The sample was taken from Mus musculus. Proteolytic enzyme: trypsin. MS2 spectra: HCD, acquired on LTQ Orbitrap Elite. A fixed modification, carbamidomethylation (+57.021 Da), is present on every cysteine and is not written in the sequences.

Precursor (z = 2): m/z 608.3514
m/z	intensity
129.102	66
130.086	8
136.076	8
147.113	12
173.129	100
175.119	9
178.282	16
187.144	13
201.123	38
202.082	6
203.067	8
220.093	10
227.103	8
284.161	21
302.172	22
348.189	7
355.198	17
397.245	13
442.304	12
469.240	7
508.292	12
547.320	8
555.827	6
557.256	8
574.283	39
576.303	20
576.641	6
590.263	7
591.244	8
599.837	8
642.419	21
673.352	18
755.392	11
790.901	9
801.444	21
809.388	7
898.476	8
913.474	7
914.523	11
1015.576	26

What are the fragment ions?
173.129 a2+ | 201.123 b2+ | 202.082 y2-H2O+ | 203.067 y2-NH3+ | 220.093 y2+ | 227.103 internal PE | 284.161 b3-H2O+ | 302.172 b3+ | 348.189 y3+ | 355.198 internal PEK | 397.245 b4-H2O+ | 442.304 internal VTIK | 469.240 internal PEKN | 508.292 y9++ | 547.320 b10-NH3++ | 555.827 b10++ | 557.256 y5-NH3+ | 574.283 y5+ | 599.837 parent-NH3++ | 642.419 b6+ | 673.352 y6+ | 801.444 y7+ | 914.523 y8+ | 1015.576 y9+

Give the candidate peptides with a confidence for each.
TVTIKVPEKNS
Match confidence: 99%
Competing matches: none